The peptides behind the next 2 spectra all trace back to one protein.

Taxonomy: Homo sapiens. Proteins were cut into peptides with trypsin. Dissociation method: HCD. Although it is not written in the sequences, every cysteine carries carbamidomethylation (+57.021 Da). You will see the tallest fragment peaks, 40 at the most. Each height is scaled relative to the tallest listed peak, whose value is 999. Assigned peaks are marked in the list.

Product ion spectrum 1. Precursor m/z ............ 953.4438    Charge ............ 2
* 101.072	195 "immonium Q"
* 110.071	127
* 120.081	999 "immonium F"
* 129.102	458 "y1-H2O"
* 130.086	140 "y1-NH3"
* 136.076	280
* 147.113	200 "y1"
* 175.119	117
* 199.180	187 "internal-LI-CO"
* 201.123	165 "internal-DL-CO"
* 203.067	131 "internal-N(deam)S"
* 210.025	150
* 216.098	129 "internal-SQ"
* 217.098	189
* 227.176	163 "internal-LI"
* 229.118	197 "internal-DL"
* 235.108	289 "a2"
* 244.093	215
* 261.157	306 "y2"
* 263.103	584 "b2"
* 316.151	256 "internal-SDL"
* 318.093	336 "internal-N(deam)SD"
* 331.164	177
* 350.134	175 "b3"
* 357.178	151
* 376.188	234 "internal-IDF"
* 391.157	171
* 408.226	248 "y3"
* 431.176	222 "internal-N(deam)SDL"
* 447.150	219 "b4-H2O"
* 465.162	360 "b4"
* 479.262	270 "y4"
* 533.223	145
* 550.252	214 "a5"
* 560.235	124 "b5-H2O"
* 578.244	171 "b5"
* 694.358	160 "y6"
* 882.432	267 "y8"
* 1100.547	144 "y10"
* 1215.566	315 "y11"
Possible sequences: {"FN(deam)SDLIDFASTSQAFNK": 0.99}

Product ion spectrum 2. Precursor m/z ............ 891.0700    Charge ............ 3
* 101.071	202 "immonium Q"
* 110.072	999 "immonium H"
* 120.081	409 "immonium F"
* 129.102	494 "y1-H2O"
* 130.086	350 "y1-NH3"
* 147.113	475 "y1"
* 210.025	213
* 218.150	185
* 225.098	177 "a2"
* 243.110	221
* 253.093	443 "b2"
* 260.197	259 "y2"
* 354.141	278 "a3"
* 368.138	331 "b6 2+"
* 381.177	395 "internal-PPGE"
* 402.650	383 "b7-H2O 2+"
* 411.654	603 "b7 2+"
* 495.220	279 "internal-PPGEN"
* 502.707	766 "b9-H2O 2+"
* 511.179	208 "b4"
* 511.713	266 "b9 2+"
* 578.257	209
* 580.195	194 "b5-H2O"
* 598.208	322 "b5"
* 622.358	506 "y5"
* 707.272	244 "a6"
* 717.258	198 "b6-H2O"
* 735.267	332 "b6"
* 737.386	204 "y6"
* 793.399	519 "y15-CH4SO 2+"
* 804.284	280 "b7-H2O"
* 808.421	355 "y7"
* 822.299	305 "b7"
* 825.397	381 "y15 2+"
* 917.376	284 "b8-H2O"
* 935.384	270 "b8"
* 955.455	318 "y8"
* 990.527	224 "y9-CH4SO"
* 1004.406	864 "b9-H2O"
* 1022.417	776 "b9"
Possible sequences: {"HDEESHSLSPPGENTVM(ox)ADSFQIK": 0.99}

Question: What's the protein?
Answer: Calmin (CLMN, Q96JQ2).

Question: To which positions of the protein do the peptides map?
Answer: HDEESHSLSPPGENTVMADSFQIK (518-541), FNSDLIDFASTSQAFNK (566-582).

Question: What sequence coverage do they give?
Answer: covered=41; length=1002 residues; coverage=4%